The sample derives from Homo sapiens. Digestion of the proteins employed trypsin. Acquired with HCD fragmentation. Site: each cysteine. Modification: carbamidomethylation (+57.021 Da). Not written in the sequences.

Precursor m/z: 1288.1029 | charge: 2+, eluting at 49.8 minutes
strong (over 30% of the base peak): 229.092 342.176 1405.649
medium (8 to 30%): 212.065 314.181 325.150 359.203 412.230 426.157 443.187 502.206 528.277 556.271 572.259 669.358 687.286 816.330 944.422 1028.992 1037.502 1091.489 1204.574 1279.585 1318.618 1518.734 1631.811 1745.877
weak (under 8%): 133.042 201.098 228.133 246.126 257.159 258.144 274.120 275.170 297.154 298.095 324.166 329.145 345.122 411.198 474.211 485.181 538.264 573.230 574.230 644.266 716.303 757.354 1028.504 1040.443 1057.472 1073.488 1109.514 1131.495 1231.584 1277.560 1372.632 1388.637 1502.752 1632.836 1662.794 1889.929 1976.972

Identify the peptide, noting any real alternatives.
- NNLCPSGSNIISNLFKEDCHQK (confidence 0.99)

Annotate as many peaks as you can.
133.042 is imm C(cam) | 201.098 is a2 | 212.065 is b2-NH3 | 228.133 is int. NL | 229.092 is b2 | 246.126 is int. LC-CO | 257.159 is y2-H2O | 258.144 is y2-NH3 | 274.120 is int. LC | 275.170 is y2 | 298.095 is int. CH | 314.181 is a3 | 324.166 is b3-H2O | 325.150 is b3-NH3 | 329.145 is int. PSGS | 342.176 is b3 | 345.122 is int. CPS | 412.230 is y3 | 426.157 is int. CHQ | 443.187 is int. PSGSN | 474.211 is a4 | 485.181 is b4-NH3 | 502.206 is b4 | 556.271 is int. PSGSNI | 572.259 is y4 | 687.286 is y5 | 816.330 is y6 | 944.422 is y7 | 1028.504 is y18-H2O++ | 1028.992 is y18-NH3++ | 1037.502 is y18++ | 1040.443 is b10-NH3 | 1057.472 is b10 | 1073.488 is y8-H2O | 1091.489 is y8 | 1204.574 is y9 | 1279.585 is parent-NH3++ | 1318.618 is y10 | 1405.649 is y11 | 1518.734 is y12

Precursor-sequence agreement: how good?
From the calculated m/z, 1288.1050, an error of -1.7 ppm follows.

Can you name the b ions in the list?
b2, b3, b4 and b10.

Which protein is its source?
CD81 antigen (CD81, P60033), residues 172 to 193.